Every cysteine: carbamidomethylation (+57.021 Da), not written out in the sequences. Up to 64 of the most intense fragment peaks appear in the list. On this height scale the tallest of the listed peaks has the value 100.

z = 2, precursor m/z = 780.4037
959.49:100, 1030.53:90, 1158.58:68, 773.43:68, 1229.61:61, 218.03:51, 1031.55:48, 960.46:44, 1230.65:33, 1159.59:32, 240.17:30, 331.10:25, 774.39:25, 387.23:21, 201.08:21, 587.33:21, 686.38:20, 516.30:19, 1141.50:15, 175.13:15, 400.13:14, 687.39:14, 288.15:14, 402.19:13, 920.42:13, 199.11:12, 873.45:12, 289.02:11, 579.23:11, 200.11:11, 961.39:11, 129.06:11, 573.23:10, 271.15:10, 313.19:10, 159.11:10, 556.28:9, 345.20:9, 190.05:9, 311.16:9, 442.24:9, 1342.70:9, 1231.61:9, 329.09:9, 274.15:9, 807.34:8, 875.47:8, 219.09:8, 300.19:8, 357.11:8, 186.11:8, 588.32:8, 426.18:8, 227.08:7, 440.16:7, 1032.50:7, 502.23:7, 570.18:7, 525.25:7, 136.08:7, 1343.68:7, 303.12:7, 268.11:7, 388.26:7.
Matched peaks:
- y_1 +R, 175.13
- y_2 +L, 288.15
- y_3 +V, 387.23
- y_4 +E, 516.30
- y_5 +A, 587.33
- y_6 +V, 686.38
- y_7 +S, 773.43
- y_8 +W, 959.49
- y_9 +A, 1030.53
- y_10 +Q, 1158.58
- y_11 +A, 1229.61
- y_12 +I, 1342.70
- b_2 +GC, 218.03
- b_3 +I, 331.10
- b_4 +A, 402.19
- y_2-NH3, 271.15
- y_5-NH3, 570.18
- y_10-NH3, 1141.50
- b_3-H2O, 313.19
- a_2, 190.05
- a_3, 303.12
- a_5, 502.23
- a_6, 573.23
- imm W, 159.11
- y_3 M+1, 388.26
- y_5 M+1, 588.32
- y_7 M+1, 774.39
- y_8 M+1, 960.46
- y_9 M+1, 1031.55
- y_10 M+1, 1159.59
- y_11 M+1, 1230.65
- y_12 M+1, 1343.68
Candidates, best first:
1. GCIAQAWSVAEVLR - confident
Modified residues: only the fixed ones
Theoretical neutral mass: 1558.7926 Da
Error: +0.2 ppm
Intensity explained: 73%
Source protein: Glycogen debranching enzyme, putative (Tery_2589, Q111N8)
Protein positions: 690-703
Organism: Trichodesmium erythraeum
Residues whose order the peaks leave open: G1-C2

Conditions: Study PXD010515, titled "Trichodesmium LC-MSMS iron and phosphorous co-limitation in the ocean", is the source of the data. Source species: Trichodesmium erythraeum IMS101. Conditions of this sample: strain: IMS101. Protease for the digest: trypsin. MS/MS acquired on Orbitrap Fusion. The fragment scans are low resolution (about ±0.5 m/z).